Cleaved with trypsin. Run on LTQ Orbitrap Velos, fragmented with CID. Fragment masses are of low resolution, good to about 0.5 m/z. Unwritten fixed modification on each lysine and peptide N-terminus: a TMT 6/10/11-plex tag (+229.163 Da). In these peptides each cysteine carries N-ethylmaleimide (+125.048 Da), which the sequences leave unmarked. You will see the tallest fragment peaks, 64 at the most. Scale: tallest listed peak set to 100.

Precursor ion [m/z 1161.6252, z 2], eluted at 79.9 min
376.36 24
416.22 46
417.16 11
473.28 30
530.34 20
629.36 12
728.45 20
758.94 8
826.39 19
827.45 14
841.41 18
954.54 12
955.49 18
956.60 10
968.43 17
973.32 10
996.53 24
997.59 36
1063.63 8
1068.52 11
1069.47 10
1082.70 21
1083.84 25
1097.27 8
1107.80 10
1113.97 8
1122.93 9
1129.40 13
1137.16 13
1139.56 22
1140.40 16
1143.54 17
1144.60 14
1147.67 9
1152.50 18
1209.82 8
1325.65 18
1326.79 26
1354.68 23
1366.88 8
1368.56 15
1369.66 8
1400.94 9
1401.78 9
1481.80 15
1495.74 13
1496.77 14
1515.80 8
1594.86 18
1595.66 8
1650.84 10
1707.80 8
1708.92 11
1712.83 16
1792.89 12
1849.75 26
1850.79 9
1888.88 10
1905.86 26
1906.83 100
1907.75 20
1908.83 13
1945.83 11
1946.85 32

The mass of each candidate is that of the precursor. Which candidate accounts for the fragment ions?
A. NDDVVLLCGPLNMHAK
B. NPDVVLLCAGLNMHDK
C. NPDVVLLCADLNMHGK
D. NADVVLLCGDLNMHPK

D, peptide NADVVLLCGDLNMHPK.

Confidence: 99%
Fragment ions: 376.36 = y1; 473.28 = y2; 530.34 = b3; 629.36 = b4; 728.45 = b5; 841.41 = b6; 954.54 = b7; 968.43 = y6; 1152.50 = precursor-H2O++; 1354.68 = b10; 1368.56 = y9; 1369.66 = y9 isotope; 1481.80 = y10; 1594.86 = y11; 1595.66 = y11 isotope; 1712.83 = b13; 1792.89 = y13; 1849.75 = b14; 1850.79 = b14 isotope; 1946.85 = b15